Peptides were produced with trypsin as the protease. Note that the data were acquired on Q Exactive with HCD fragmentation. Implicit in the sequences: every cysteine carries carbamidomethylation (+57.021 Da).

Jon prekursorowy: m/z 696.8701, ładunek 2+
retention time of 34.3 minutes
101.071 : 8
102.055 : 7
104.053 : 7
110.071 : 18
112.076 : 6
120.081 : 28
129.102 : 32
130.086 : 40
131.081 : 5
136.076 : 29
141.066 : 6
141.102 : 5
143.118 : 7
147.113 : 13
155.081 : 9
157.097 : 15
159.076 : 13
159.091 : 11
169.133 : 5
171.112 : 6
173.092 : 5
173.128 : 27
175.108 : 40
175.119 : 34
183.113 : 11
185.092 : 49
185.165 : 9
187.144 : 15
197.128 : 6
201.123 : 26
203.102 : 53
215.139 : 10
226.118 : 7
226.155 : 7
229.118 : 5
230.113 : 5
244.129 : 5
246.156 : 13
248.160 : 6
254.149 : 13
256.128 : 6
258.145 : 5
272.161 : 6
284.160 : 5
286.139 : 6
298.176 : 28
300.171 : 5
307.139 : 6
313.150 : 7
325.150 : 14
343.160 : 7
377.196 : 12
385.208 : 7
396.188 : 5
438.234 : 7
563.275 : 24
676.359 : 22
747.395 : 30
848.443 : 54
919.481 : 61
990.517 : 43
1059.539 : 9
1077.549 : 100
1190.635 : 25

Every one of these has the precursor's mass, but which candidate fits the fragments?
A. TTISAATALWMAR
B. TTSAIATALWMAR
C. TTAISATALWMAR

TTISAATALWMAR, option A. Ion types: b and y; matched: 12 for A, 10 for B and 10 for C.

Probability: 0.99
Annotation:
175.119  y1+
246.156  y2+
377.196  y3+
563.275  y4+
676.359  y5+
747.395  y6+
848.443  y7+
919.481  y8+
990.517  y9+
1077.549  y10+
1190.635  y11+
203.102  b2+
1059.539  y10-H2O+
185.092  b2-H2O+
298.176  b3-H2O+
385.208  b4-H2O+
175.108  a2+
131.081  int. SA-CO
141.066  int. SA-H2O
155.081  int. AT-H2O
159.076  int. SA
173.092  int. AT
173.128  int. IS-CO
183.113  int. IS-H2O
187.144  int. TI-CO
197.128  int. TI-H2O
201.123  int. IS
215.139  int. TI
226.118  int. AAT-H2O
230.113  int. SAA
244.129  int. AAT
254.149  int. ISA-H2O
272.161  int. ISA
300.171  int. LW
104.053  imm(M)
159.091  imm(W)